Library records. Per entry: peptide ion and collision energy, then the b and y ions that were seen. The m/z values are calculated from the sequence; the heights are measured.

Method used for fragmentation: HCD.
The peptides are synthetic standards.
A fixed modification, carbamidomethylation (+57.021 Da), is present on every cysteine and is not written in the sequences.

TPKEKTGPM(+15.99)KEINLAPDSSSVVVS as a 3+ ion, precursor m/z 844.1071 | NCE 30
106.050  20 y1 | 199.108  50 b2 | 205.118  460 y2 | 304.187  70 y3 | 327.203  60 b3
456.245  70 b4 | 584.340  40 b5 | 622.321  20 b11^2+ | 678.863  50 b12^2+ | 685.388  50 b6
735.885  90 b13^2+ | 742.409  30 b7 | 792.427  210 b14^2+ | 827.945  1000 b15^2+ | 933.985  90 b17^2+
977.501  50 b18^2+ | 1021.017  70 b19^2+ | 1064.533  360 b20^2+ | 1114.067  470 b21^2+ | 1114.593  580 b10
1163.602  270 b22^2+ | 1583.846  20 b14 | 1654.883  40 b15

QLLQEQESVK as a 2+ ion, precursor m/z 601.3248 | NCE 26
147.113  200 y1 | 242.150  560 b2 | 246.181  60 y2 | 333.213  200 y3 | 355.234  300 b3
424.211  170 y7^2+ | 462.256  170 y4 | 480.753  310 y8^2+ | 483.293  30 b4 | 537.295  30 y9^2+
590.314  330 y5 | 612.335  30 b5 | 719.357  840 y6 | 847.416  860 y7 | 960.500  1000 y8
1073.584  70 y9

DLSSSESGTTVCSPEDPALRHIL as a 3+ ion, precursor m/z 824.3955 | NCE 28
132.102  125 y1 | 229.118  875 b2 | 245.186  125 y2 | 316.150  417 b3 | 410.264  208 y7^2+
538.346  83 y4 | 580.825  167 y10^2+ | 624.341  125 y11^2+ | 704.356  292 y12^2+ | 753.890  125 y13^2+
804.414  292 y14^2+ | 819.520  1000 y7 | 854.938  125 y15^2+ | 883.449  542 y16^2+ | 926.965  667 y17^2+
934.547  83 y8 | 991.486  375 y18^2+ | 1035.002  333 y19^2+ | 1078.518  417 y20^2+ | 1122.034  667 y21^2+
1160.642  292 y10 | 1247.674  167 y11 | 1407.705  83 y12

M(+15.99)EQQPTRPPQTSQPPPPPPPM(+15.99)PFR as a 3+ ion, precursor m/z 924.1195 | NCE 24
405.144  20 b3 | 429.221  20 y7^2+ | 477.747  30 y8^2+ | 526.273  190 y9^2+ | 533.202  50 b4
574.800  110 y10^2+ | 623.326  1000 y11^2+ | 655.812  20 b11^2+ | 699.328  20 b12^2+ | 763.357  110 b13^2+
811.883  100 b14^2+ | 857.434  20 y7 | 860.410  50 b15^2+ | 887.404  70 b7 | 908.936  20 b16^2+
942.477  40 y17^2+ | 954.487  40 y8 | 1051.539  80 y9 | 1119.578  50 y20^2+ | 1148.592  110 y10
1245.645  100 y11 | 1247.637  20 y22^2+ | 1397.648  20 b12 | 1525.706  310 b13

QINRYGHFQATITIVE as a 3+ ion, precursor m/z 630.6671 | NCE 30
148.060  1000 y1 | 242.150  43 b2 | 247.129  587 y2 | 435.222  65 b7^2+ | 508.757  43 b8^2+
512.294  22 b4 | 572.786  261 b9^2+ | 608.305  326 b10^2+ | 658.828  609 b11^2+ | 715.370  283 b12^2+
732.379  43 b6 | 765.894  543 b13^2+ | 822.436  109 b14^2+ | 869.438  109 b7 | 871.970  65 b15^2+
1016.506  87 b8

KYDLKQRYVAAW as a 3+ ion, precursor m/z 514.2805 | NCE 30
205.097  810 y1 | 276.134  250 y2 | 292.166  40 b2 | 347.171  10 y3 | 407.193  100 b3
446.240  10 y4 | 466.769  20 b7^2+ | 511.283  10 y8^2+ | 520.277  40 b4 | 548.301  70 b8^2+
567.825  30 y9^2+ | 597.835  190 b9^2+ | 625.338  100 y10^2+ | 633.354  610 b10^2+ | 648.372  20 b5
668.872  1000 b11^2+ | 706.870  70 y11^2+ | 893.463  30 y7

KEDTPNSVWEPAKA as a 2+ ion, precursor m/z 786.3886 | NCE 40
218.150  1000 y2 | 258.145  114 b2 | 289.187  257 y3 | 373.172  171 b3 | 386.240  828 y4
474.219  114 b4 | 515.282  57 y5 | 685.315  86 b6 | 701.362  57 y6 | 772.347  114 b7
871.416  200 b8 | 1057.495  57 b9 | 1098.558  29 y10 | 1186.537  57 b10

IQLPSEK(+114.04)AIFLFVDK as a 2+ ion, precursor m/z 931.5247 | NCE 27
147.113  30 y1 | 242.150  620 b2 | 262.140  80 y2 | 355.234  230 b3 | 361.208  50 y3
452.287  10 b4 | 508.277  90 y4 | 621.361  50 y5 | 668.361  10 b6 | 751.424  10 b12^2+
754.411  1000 y12^2+ | 768.429  100 y6 | 810.953  850 y13^2+ | 874.983  60 y14^2+ | 881.513  40 y7
910.499  30 b7 | 952.550  70 y8 | 1094.620  30 b9 | 1194.688  50 y9 | 1241.689  20 b10
1323.731  30 y10 | 1354.773  20 b11 | 1410.763  60 y11 | 1501.841  10 b12 | 1507.816  550 y12
1600.910  10 b13 | 1620.900  130 y13

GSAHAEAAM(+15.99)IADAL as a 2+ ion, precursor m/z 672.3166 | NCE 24
132.102  60 y1 | 203.139  220 y2 | 318.166  100 y3 | 348.159  10 b8^2+ | 353.157  10 b4
389.203  70 y4 | 421.677  500 b9^2+ | 424.194  30 b5 | 478.219  510 b10^2+ | 502.287  50 y5
513.737  340 b11^2+ | 553.237  70 b6 | 571.251  1000 b12^2+ | 606.769  370 b13^2+ | 624.274  80 b7
649.323  20 y6 | 695.311  150 b8 | 842.346  480 b9 | 955.430  220 b10 | 1026.467  190 b11
1141.494  150 b12 | 1212.531  50 b13

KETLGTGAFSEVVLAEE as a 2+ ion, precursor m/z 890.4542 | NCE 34
148.060  484 y1 | 258.145  113 b2 | 277.103  323 y2 | 348.140  274 y3 | 359.193  81 b3
379.706  32 b8^2+ | 453.240  48 b9^2+ | 461.224  113 y4 | 472.277  161 b4 | 496.756  65 b10^2+
529.298  113 b5 | 560.293  65 y5 | 561.277  355 b11^2+ | 610.812  306 b12^2+ | 630.346  161 b6
660.346  65 b13^2+ | 687.367  129 b7 | 758.404  306 b8 | 905.473  306 b9 | 992.505  161 b10
1093.541  65 y10 | 1121.547  1000 b11 | 1220.616  726 b12 | 1319.684  355 b13 | 1432.768  48 b14

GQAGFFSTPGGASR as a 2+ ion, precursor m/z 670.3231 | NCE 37
175.119  130 y1 | 186.087  720 b2 | 257.124  160 b3 | 262.151  50 y2 | 314.146  40 b4
333.188  10 y3 | 390.210  30 y4 | 447.231  60 y5 | 461.214  50 b5 | 544.284  1000 y6
645.331  260 y7 | 732.363  910 y8 | 879.432  910 y9 | 1026.500  210 y10 | 1083.522  400 y11
1154.559  330 y12